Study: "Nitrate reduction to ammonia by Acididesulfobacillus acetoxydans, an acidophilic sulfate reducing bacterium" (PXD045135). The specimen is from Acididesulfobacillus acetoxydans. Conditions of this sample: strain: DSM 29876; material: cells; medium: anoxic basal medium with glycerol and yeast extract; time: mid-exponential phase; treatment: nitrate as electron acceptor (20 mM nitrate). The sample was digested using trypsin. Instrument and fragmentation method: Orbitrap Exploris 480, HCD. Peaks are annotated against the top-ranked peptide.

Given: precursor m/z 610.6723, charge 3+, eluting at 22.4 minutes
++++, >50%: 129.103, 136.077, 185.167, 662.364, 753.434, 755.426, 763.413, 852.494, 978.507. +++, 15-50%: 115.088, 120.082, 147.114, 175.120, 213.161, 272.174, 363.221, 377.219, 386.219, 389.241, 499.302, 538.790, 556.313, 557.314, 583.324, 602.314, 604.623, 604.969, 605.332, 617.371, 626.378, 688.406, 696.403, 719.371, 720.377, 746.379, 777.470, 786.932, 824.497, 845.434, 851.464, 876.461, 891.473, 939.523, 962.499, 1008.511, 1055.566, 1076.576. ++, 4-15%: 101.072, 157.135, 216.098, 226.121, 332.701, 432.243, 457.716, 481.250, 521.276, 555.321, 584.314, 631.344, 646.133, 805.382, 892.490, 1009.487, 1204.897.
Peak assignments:
y1: 175.12
y2: 272.17
y3: 386.22
y4: 499.30
y5: 662.36
y6: 763.41
y7: 891.47
y8: 978.51
y14²⁺: 786.93
b5: 583.32
b6: 696.40
b7: 753.43
b7²⁺: 377.22
b8: 852.49
b9: 939.52
y6-NH3: 746.38
y8-NH3²⁺: 481.25
Imm-Q: 101.07
Imm-Y: 136.08
Leading candidate: TREPVLGVSQTYLNPR
Match probability: 0.99
Also possible: nothing close
Precursor error: +8.5 ppm; Bonds covered: 12 of 15; Protein's organism: Acididesulfobacillus acetoxydans; Measured neutral mass: 1828.995 Da; Residues the ladder does not order: T1-R2, E3-V5